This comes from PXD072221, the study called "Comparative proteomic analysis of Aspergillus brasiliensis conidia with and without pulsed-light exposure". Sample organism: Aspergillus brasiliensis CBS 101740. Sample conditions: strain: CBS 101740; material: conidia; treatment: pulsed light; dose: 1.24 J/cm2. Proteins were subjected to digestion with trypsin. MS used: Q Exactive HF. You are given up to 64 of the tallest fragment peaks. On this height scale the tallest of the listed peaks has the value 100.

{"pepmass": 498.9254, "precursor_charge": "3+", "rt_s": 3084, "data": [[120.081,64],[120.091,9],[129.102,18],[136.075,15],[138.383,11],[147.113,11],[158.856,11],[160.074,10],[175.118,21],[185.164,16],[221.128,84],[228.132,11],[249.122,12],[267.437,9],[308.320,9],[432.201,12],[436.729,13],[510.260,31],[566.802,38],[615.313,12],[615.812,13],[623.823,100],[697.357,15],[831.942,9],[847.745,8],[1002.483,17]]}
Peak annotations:
  175.12 y1 +R
  432.20 y3 +PC[Carbamidomethyl]
  436.73 y7^2+
  510.26 y8^2+ +F
  566.80 y9^2+ +L
  623.82 y10^2+ +N
  697.36 y11^2+ +F
  249.12 b2 +TF
  1002.48 y8-NH3
  615.31 y10-NH3^2+
  221.13 a2
  228.13 int. NL
  120.08 imm. F
  615.81 y10-NH3^2+ M+1
Proposed peptide: TFNLFANVRPC[Carbamidomethyl]R
Certainty: very high
Modifications: carbamidomethylation on C11
Elemental formula: C66H103N21O17S
Explained intensity: 77%
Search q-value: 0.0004
Taxon: Aspergillus brasiliensis
Measured neutral mass: 1493.754 Da
Order not shown by the fragments: A6-R9, P10-C11